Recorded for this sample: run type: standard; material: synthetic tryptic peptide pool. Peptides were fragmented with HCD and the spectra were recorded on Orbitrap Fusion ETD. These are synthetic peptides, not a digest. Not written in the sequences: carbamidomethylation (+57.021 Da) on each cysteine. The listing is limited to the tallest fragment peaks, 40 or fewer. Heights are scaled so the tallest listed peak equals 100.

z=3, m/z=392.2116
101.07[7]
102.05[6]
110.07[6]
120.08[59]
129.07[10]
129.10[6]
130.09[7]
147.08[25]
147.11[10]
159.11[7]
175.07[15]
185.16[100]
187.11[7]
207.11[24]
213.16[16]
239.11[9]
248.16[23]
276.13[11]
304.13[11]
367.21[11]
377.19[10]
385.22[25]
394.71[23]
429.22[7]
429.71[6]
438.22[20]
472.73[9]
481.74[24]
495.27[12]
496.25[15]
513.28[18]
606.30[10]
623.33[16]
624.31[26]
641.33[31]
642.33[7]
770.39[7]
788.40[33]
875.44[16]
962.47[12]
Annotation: 147.11 y1 | 248.16 y2 | 385.22 y3 | 513.28 y4 | 641.33 y5 | 788.40 y6 | 394.71 y6++ | 875.44 y7 | 438.22 y7++ | 962.47 y8 | 481.74 y8++ | 213.16 b2 | 129.10 y1-H2O | 130.09 y1-NH3 | 367.21 y3-H2O | 495.27 y4-H2O | 496.25 y4-NH3 | 623.33 y5-H2O | 624.31 y5-NH3 | 770.39 y6-H2O | 429.22 y7-H2O++ | 429.71 y7-NH3++ | 472.73 y8-H2O++ | 185.16 a2 | 147.08 internal-SS-CO | 159.11 internal-VS-CO | 175.07 internal-SS | 187.11 internal-VS | 239.11 internal-HT | 276.13 internal-FQ | 101.07 imm Q | 110.07 imm H | 120.08 imm F | 642.33 y5 13C
Ranked matches:
- LVSSFQQHTK - 0.99
Modifications: none; Elemental formula: C52H83N15O16; Theoretical neutral mass: 1173.6142 Da; Intensity explained: 90%; Bonds covered: 8 of 9; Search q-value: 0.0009; Observed mass: 1173.613 Da